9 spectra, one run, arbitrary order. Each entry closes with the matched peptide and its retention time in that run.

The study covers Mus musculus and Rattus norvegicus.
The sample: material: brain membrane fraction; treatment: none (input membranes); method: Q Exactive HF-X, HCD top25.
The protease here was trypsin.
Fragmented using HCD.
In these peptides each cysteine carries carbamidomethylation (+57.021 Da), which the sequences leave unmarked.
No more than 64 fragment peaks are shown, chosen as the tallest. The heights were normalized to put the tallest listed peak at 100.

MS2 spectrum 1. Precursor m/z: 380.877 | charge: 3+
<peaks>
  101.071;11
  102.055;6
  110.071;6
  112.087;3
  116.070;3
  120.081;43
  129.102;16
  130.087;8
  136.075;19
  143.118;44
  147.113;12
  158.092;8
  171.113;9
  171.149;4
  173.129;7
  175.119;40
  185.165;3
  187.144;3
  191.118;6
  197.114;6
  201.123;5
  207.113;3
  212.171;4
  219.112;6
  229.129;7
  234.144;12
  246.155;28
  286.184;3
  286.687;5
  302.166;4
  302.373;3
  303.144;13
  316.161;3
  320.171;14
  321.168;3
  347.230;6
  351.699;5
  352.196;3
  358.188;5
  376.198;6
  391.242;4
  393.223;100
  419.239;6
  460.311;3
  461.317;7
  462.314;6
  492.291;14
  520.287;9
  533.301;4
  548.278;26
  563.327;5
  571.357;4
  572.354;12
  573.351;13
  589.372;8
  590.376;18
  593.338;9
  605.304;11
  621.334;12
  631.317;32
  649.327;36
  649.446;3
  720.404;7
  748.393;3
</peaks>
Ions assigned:
mz,ion
102.055,immonium E
112.087,immonium R-NH3
120.081,immonium F
136.075,immonium Y
158.092,y1-NH3
173.129,int TV-CO
175.119,y1
191.118,int FA-CO
197.114,y3 2+
201.123,int TV
219.112,int FA
229.129,y2-NH3
246.155,y2
303.144,b2-NH3
316.161,b5-H2O 2+
320.171,b2
376.198,y3-NH3
391.242,a3
393.223,y3
419.239,b3
492.291,y4
520.287,a4
548.278,b4
593.338,y5
621.334,a5
631.317,b5-H2O
649.327,b5
720.404,a6
748.393,b6
Suggested sequence: YRVETVFAR
Confidence in the match: 0.99
Retention time: 62.0 min

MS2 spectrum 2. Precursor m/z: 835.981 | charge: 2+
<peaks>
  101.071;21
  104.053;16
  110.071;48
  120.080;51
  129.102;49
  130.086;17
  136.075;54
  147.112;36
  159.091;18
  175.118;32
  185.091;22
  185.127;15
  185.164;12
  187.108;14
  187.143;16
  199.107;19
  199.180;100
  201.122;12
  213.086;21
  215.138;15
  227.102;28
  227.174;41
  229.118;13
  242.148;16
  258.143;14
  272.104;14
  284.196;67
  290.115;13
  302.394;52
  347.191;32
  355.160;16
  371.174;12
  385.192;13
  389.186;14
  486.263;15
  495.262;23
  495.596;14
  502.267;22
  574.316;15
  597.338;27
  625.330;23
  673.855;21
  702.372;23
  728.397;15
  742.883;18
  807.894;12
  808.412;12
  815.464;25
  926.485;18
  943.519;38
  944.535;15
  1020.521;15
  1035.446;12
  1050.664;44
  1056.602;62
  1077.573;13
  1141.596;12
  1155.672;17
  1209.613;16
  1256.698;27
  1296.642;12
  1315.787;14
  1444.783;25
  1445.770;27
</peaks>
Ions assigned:
mz,ion
101.071,immonium Q
104.053,immonium M
129.102,y1-H2O
130.086,y1-NH3
147.112,y1
199.180,a2
227.174,b2
258.143,y2-H2O
272.104,int GMT-H2O
284.196,b3
290.115,int GMT
347.191,y3
389.186,int GMTV
574.316,y5
597.338,b6-H2O
702.372,y6
815.464,y7
926.485,y8-NH3
943.519,y8
944.535,y8 isotope
1056.602,y9
1155.672,y10
1444.783,y13
1445.770,y13 isotope
Suggested sequence: IIGMTVIQLQNIAEK
Confidence in the match: 0.99
Retention time: 115.7 min

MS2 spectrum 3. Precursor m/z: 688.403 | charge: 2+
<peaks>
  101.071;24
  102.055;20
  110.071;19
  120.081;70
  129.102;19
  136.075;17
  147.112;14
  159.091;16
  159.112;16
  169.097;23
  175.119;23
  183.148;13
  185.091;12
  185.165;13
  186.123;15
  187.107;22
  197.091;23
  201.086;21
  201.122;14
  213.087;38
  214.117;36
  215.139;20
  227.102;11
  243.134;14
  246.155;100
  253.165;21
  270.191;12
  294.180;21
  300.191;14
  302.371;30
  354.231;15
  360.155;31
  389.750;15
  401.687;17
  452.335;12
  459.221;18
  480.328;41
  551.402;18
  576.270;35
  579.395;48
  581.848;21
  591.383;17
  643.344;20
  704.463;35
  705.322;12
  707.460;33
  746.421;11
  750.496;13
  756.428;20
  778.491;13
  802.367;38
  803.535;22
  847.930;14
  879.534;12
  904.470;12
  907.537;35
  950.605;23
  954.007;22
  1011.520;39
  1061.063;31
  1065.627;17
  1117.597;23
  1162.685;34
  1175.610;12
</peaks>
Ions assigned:
mz,ion
120.081,immonium F
129.102,y1-H2O
147.112,y1
186.123,a2
197.091,b2-NH3
214.117,b2
294.180,y2
360.155,int PDF
459.221,int PDFV
581.848,y10 2+
591.383,y5
643.344,int PDFVIA
704.463,y6
803.535,y7
950.605,y8
1065.627,y9
1162.685,y10
Suggested sequence: VNPDFVIALIFK
Confidence in the match: 0.99
Retention time: 143.1 min

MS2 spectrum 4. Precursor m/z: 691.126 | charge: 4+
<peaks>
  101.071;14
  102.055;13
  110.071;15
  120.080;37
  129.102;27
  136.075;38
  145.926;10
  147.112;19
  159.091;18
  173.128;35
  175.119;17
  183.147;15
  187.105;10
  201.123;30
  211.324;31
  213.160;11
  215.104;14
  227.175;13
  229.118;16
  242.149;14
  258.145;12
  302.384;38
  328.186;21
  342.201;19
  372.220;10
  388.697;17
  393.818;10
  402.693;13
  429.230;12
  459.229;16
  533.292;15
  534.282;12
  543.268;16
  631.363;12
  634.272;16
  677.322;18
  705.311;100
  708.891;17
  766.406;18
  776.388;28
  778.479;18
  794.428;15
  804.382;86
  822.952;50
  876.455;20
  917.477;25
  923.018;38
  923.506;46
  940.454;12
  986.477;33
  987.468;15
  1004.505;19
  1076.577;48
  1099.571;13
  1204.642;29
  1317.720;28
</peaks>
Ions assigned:
mz,ion
101.071,immonium Q
102.055,immonium E
129.102,y1-H2O
136.075,immonium Y
147.112,y1
173.128,int LS-CO
187.105,int DV-CO
201.123,int LS
213.160,int VL
215.104,int DV
227.175,int IL
229.118,b4-NH3 2+
242.149,int LQ
258.145,y2-H2O
328.186,int LDV
342.201,int ILD
402.693,b7 2+
429.230,int SILD
459.229,b8 2+
533.292,y4
634.272,b5
677.322,a6
705.311,b6
708.891,y12 2+
766.406,y13 2+
776.388,a7
804.382,b7
822.952,y14 2+
876.455,y7
917.477,b8
923.018,y16 2+
923.506,y16 2+ isotope
986.477,b9-H2O
987.468,b9-NH3
1004.505,b9
1076.577,y9
1099.571,b10-H2O
1204.642,y10
1317.720,y11
Suggested sequence: RPYGCAVLSILDVLQSLTELKEEK
Confidence in the match: 0.99
Retention time: 145.5 min

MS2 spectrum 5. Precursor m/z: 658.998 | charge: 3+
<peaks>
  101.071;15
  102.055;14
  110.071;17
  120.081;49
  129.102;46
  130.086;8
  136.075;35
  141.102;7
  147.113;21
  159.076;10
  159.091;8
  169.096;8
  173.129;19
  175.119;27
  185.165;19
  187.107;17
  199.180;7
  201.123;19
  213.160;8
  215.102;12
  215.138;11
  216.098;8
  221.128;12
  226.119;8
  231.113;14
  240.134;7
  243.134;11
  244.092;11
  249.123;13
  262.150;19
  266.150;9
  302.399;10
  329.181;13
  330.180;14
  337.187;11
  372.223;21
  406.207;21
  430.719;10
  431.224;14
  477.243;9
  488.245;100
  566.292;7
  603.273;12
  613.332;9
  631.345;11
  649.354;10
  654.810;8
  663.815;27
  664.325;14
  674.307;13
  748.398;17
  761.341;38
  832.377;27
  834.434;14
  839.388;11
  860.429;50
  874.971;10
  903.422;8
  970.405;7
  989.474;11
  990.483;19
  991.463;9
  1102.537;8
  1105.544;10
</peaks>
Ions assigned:
mz,ion
102.055,immonium E
120.081,immonium F
141.102,int PA-CO
159.076,int AS
169.096,int PA
173.129,int TV-CO
175.119,y1
201.123,int TV
221.128,a2
231.113,b2-H2O
240.134,int PAA
249.123,b2
262.150,y2
266.150,int PPA
330.180,b3-H2O
337.187,int PPAA
431.224,b4-H2O
488.245,y4
603.273,y5
631.345,b6-H2O
649.354,b6
654.810,y14-H2O 2+
663.815,y14 2+
664.325,y14 2+ isotope
674.307,y6
761.341,y7
832.377,y8
903.422,y9
Suggested sequence: FTVTSLPPAASAASADPESR
Confidence in the match: 0.99
Retention time: 84.9 min

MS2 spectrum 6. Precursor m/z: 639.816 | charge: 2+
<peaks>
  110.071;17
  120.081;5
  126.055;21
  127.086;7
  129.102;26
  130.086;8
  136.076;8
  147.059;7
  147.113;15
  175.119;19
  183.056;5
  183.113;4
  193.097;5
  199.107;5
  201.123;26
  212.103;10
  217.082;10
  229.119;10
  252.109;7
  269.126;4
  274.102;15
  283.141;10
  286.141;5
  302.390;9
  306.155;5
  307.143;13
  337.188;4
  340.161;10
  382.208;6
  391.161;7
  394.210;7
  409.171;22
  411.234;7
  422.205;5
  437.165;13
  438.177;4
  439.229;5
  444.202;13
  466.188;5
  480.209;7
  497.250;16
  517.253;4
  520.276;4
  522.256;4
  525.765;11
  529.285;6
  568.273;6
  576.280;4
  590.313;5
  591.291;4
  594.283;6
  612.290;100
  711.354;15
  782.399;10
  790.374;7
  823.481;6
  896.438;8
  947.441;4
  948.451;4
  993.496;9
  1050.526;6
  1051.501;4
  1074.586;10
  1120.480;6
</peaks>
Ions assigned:
mz,ion
110.071,immonium H
129.102,y1-H2O
130.086,y1-NH3
147.113,y1
201.123,a2
212.103,int PN
229.119,b2
269.126,int GPN
283.141,int PNA
286.141,b3
306.155,int PAH
307.143,y2
340.161,int GPNA
382.208,int LGPN
444.202,y3
466.188,int PAHC
480.209,b5-NH3
517.253,y10-NH3 2+
525.765,y10 2+
568.273,b6
612.290,y5
711.354,y6
782.399,y7
896.438,y8
993.496,y9
1050.526,y10
Suggested sequence: DLGPNAVPAHCK
Confidence in the match: 0.99
Retention time: 39.5 min

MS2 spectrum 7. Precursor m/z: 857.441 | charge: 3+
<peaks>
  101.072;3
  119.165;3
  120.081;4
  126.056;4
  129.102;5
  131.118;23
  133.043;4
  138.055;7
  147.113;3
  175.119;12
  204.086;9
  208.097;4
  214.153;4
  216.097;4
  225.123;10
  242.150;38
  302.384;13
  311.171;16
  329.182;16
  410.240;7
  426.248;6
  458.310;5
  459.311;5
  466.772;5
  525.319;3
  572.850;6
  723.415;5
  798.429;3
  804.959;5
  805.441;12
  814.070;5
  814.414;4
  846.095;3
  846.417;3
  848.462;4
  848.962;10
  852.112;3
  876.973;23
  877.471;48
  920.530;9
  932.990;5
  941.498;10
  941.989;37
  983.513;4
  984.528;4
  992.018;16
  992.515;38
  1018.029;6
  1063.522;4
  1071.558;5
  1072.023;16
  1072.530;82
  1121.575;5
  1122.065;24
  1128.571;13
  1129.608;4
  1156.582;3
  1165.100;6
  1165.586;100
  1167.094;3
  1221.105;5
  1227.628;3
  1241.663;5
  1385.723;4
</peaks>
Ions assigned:
mz,ion
101.072,immonium Q
133.043,immonium C(cam)
175.119,y1
214.153,a2
225.123,b2-NH3
242.150,b2
311.171,b3-H2O
329.182,b3
410.240,b4-H2O
466.772,y9 2+
525.319,y5
572.850,y11 2+
723.415,y14 2+
804.959,y15 2+
848.462,y16 2+
876.973,y17 2+
932.990,y18-NH3 2+
941.498,y18 2+
983.513,y19-NH3 2+
992.018,y19 2+
992.515,y19 2+ isotope
1063.522,b20-NH3 2+
1072.023,b20 2+
1121.575,b21 2+
1156.582,y22-NH3 2+
1165.100,y22 2+
Suggested sequence: LQSVCTEGSYTAEVLGPPRPVPGR
Confidence in the match: 0.99
Retention time: 85.8 min

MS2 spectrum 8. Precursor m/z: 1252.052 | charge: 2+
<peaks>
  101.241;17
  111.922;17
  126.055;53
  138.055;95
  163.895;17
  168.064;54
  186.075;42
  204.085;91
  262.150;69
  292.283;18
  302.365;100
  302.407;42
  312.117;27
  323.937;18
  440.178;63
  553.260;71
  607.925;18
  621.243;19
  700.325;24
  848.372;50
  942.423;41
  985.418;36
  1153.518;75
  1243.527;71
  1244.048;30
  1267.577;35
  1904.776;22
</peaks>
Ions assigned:
mz,ion
262.150,y2
312.117,b3
440.178,b4
553.260,b5
621.243,y5
700.325,b6
848.372,y7
942.423,b8
985.418,y8
1153.518,y10
1243.527,prec-NH3 2+
1244.048,prec-NH3 2+ isotope
1267.577,y11
Suggested sequence: (pyro)-QAEQLFNQMYNPAHNIEDDSR
Confidence in the match: 0.99
Retention time: 118.4 min

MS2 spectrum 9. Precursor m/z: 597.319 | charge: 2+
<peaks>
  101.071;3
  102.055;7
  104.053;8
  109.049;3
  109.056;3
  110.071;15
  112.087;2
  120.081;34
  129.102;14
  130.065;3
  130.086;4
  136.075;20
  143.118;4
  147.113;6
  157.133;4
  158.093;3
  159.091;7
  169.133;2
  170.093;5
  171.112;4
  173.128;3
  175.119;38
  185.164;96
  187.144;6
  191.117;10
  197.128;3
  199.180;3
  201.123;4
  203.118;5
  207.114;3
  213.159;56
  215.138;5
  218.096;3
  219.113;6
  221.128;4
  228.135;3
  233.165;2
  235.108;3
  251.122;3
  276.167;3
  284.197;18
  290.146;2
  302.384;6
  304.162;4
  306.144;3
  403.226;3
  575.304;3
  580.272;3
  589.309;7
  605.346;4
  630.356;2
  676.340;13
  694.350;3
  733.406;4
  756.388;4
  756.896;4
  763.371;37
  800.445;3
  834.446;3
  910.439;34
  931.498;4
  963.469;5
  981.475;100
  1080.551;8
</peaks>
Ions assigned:
mz,ion
112.087,immonium R-NH3
120.081,immonium F
143.118,int VA-CO
158.093,y1-NH3
159.091,immonium W
171.112,int VA
175.119,y1
185.164,a2
191.117,int AF-CO
207.114,int FS-CO
213.159,b2
219.113,int AF
235.108,int FS
284.197,b3
290.146,y2
306.144,int AFS
403.226,y3
589.309,y4
676.340,y5
763.371,y6
910.439,y7
963.469,y8-H2O
981.475,y8
1080.551,y9
Suggested sequence: LVAFSSWIDR
Confidence in the match: 0.99
Retention time: 109.5 min